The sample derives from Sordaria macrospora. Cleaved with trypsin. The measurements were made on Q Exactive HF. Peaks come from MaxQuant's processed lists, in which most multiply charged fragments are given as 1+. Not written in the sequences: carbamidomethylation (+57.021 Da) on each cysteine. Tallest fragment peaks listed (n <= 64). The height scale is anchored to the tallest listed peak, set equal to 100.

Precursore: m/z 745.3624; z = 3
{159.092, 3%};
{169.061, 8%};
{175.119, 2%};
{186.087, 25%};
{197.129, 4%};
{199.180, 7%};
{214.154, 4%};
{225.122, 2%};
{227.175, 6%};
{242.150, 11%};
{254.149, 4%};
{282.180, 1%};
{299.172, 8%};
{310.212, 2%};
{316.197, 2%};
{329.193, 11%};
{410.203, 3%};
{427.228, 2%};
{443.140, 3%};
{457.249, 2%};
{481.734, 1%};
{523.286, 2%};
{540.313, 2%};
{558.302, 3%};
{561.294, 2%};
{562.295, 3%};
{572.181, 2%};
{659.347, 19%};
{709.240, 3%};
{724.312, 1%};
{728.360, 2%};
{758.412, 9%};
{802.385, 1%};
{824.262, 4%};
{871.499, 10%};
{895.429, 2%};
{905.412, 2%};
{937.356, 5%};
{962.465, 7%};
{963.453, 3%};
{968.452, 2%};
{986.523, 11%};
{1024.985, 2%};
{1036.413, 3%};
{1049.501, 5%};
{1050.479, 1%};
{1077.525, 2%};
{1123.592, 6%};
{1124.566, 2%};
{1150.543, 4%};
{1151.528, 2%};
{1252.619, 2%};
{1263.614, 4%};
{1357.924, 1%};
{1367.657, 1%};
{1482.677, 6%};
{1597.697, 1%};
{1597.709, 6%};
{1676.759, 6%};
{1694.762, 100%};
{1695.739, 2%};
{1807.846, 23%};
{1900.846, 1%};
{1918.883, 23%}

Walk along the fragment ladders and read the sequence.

The precursor ion at m/z 745.3624 carries charge 3+, so its neutral mass is 2233.065 Da.

y series, C-terminal residue first, counted from water plus a proton (19.018):
y1 175.119: +156.101 = R
y3 329.193: +154.074 = possibly G + P (order not shown)
y4 457.249: +128.056 = Q
y5 558.302: +101.053 = T
y6 659.347: +101.045 = T
y7 758.412: +99.065 = V
y8 871.499: +113.087 = L/I
y9 986.523: +115.024 = D
y10 1123.592: +137.069 = H
y11 1252.619: +129.027 = E
y12 1367.657: +115.038 = D
y13 1482.677: +115.020 = D
y14 1597.709: +115.032 = D
y15 1694.762: +97.053 = P
y16 1807.846: +113.084 = L/I
Interval from the last y ion to the full peptide (MH+): 426.23 = an unassigned stretch

b ions: N-terminus first, starting mass one proton (1.007):
b2 186.087: +185.080 = possibly A + N, or G + Q (order not shown)
b3 299.172: +113.085 = L/I
b4 427.228: +128.056 = Q
b5 540.313: +113.085 = L/I
b 1676.759: +1136.446 = an unassigned stretch

What the steps support is <gap 185.080>LQLPDDDEHDLVTTQ<gap 154.074>R; they leave the rest open. I and L are not distinguished.

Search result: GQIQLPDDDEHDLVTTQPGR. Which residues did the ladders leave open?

- GQ: calculated 185.080, observed 185.080
- PG: calculated 154.074, observed 154.074
Peptide mass: 2233.061 Da (calculated).

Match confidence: 99%
Fragment matches:
y(15): 1694.762
b(2): 186.087
y(16): 1807.846
y(17)-NH3: 1918.883
y(6): 659.347
internal QI: 242.150
y(9): 986.523
y(3): 329.193
y(8): 871.499
y(7): 758.412
b(3): 299.172
b(2)-NH3: 169.061
y(13): 1482.677
y(14): 1597.709
y(10): 1123.592
b(15): 1676.759
internal QI-CO: 214.154
y(5): 558.302
internal PDDDEH: 709.240
y(10)^2: 562.295
b(4)-NH3: 410.203
internal PDDD: 443.140
y(18)^2: 1024.985
b(4): 427.228
y(1): 175.119
y(11): 1252.619
b(5): 540.313
b(5)-NH3: 523.286
y(16)-H2O^2: 895.429
internal PDDDE: 572.181
y(4): 457.249
y(17)^2: 968.452
y(12): 1367.657